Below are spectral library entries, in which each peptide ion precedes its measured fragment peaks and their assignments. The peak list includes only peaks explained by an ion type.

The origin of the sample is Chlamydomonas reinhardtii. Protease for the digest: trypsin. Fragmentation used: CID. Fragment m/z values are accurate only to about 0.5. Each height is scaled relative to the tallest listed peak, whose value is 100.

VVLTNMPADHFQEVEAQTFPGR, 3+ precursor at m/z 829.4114
329.33;34% "y3+"
476.40;53% "y4+"
477.42;15% "y4+ 13C"
577.47;39% "y5+"
578.45;12% "y5+ 13C"
658.50;15% "b6+"
705.49;38% "y6+"
706.49;18% "y6+ 13C"
742.23;30% "b13++"
776.52;35% "y7+"
777.56;19% "y7+ 13C"
782.69;11% "b14-H2O++"
791.70;26% "b14++"
856.36;28% "b15++"
905.67;38% "y8+"
915.28;93% "y16++"
955.74;46% "b17++"
980.75;40% "y17++"
1006.34;88% "b18++"
1037.81;47% "y18++"
1088.31;65% "y19++"
1135.85;19% "y20-H2O++"
1144.87;100% "y20++"
Chance of being right: 99%

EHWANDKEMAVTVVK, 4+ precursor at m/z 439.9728
246.50;11% "y2+"
345.54;20% "y3+"
446.45;78% "y4+"
447.44;22% "y4+ 13C"
471.99;21% "b12+++"
506.02;6% "b8++"
545.47;18% "y5+"
546.47;6% "y5+ 13C"
606.79;100% "b10++"
656.52;54% "b11++"
706.98;6% "b12++"
Chance of being right: 99%

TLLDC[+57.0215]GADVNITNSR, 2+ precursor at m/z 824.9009
376.31;13% "y3+"
443.34;12% "b4+"
477.31;84% "y4+"
478.34;19% "y4+ 13C"
575.33;13% "a5+"
590.43;26% "y5+"
704.43;100% "y6+"
705.40;26% "y6+ 13C"
713.43;25% "b7-H2O+"
718.02;75% "y13++"
731.38;30% "b7+"
803.43;52% "y7+"
804.42;14% "y7+ 13C"
816.00;13% "precursor-H2O++"
846.41;17% "b8+"
901.49;11% "y8-NH3+"
918.49;71% "y8+"
919.45;21% "y8+ 13C"
927.43;17% "b9-H2O+"
945.44;39% "b9+"
946.41;15% "b9+ 13C"
989.53;28% "y9+"
1046.56;65% "y10+"
1047.52;22% "y10+ 13C"
1059.50;13% "b10+"
1154.56;15% "b11-H2O+"
1172.62;50% "b11+"
1173.59;23% "b11+ 13C"
1206.57;45% "y11+"
1207.56;18% "y11+ 13C"
1321.65;48% "y12+"
1322.62;20% "y12+ 13C"
1434.69;14% "y13+"
Chance of being right: 99%

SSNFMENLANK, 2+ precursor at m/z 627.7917
261.31;20% "y2+"
332.40;20% "y3+"
436.36;33% "b4+"
540.99;46% "y9++"
550.33;15% "b5-NH3+"
559.45;32% "y5+"
567.37;31% "b5+"
619.07;98% "precursor-H2O++"
688.42;72% "y6+"
689.41;19% "y6+ 13C"
696.34;17% "b6+"
793.36;23% "b7-NH3+"
819.44;100% "y7+"
820.41;33% "y7+ 13C"
923.39;22% "b8+"
966.46;38% "y8+"
967.45;15% "y8+ 13C"
994.42;17% "b9+"
1080.50;16% "y9+"
1108.50;25% "b10+"
Chance of being right: 99%

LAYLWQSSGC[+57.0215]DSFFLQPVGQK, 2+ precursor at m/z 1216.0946
528.32;98% "y5+"
529.31;19% "y5+ 13C"
638.40;9% "y6-H2O+"
639.36;27% "y6-NH3+"
647.40;9% "b5+"
656.32;21% "y6+"
769.44;27% "y7+"
770.50;8% "y7+ 13C"
775.46;13% "b6+"
916.57;45% "y8+"
917.57;22% "y8+ 13C"
986.26;23% "y17++"
1042.71;10% "y18++"
1063.64;19% "y9+"
1150.63;23% "y10+"
1151.65;12% "y10+ 13C"
1166.45;10% "b10+"
1265.75;21% "y11+"
1266.73;14% "y11+ 13C"
1281.69;12% "b11+"
1368.70;12% "b12+"
1425.76;19% "y12+"
1426.76;16% "y12+ 13C"
1482.77;40% "y13+"
1483.74;32% "y13+ 13C"
1497.67;13% "b13-H2O+"
1498.74;10% "b13-H2O+ 13C"
1515.71;24% "b13+"
1516.73;19% "b13+ 13C"
1569.80;43% "y14+"
1570.77;31% "y14+ 13C"
1656.81;70% "y15+"
1657.81;54% "y15+ 13C"
1662.80;22% "b14+"
1663.78;18% "b14+ 13C"
1757.76;9% "b15-H2O+"
1758.80;11% "b15-NH3+"
1767.81;12% "y16-NH3+"
1768.78;10% "y16-NH3+ 13C"
1775.88;37% "b15+"
1776.82;41% "b15+ 13C"
1784.85;23% "y16+"
1785.85;20% "y16+ 13C"
1885.91;15% "b16-H2O+"
1886.92;21% "b16-NH3+"
1887.89;10% "b16-NH3+ 13C"
1903.90;96% "b16+"
1904.90;100% "b16+ 13C"
1970.95;10% "y17+"
1971.99;10% "y17+ 13C"
Chance of being right: 99%